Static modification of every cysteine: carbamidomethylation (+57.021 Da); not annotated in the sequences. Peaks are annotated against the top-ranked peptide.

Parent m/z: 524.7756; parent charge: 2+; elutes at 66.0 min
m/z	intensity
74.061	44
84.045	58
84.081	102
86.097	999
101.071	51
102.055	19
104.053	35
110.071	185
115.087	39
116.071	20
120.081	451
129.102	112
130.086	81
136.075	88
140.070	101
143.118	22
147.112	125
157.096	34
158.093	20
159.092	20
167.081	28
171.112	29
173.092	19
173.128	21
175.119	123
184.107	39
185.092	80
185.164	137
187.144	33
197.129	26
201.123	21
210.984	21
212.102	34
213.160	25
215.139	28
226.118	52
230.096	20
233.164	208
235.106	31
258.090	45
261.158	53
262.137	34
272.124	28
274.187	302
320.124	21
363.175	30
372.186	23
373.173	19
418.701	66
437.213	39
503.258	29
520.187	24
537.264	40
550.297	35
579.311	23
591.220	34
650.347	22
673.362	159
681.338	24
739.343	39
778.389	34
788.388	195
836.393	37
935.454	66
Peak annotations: 175.119 = y1+ +R | 274.187 = y2+ +V | 503.258 = y4+ +ND | 673.362 = y6+ +GL | 788.388 = y7+ +D | 935.454 = y8+ +F | 261.158 = b2+ +IF | 158.093 = y1-NH3+ | 372.186 = y3-NH3+ | 233.164 = a2+ | 143.118 = GL-CO internal | 171.112 = GL internal | 320.124 = FDG internal | 86.097 = imm(L/I) | 120.081 = imm(F)
Candidate sequences:
#1 IFDGLNDVR, 0.99
Theoretical neutral mass: 1047.5349 Da
Share of listed intensity explained: 54%

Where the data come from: Fecal proteins reduced (DTT), alkylated (iodoacetamide), SP3 bead clean-up, trypsin digestion, two peptide elution fractions; nanoLC on Acclaim PepMap C18 coupled via TriVersa NanoMate to Q Exactive HF, full MS 350-1550 m/z at 120,000 resolution, label-free. Sample details: organism: human gut metagenome; material: feces. Proteolysis was carried out with trypsin. Instrument | Q Exactive HF.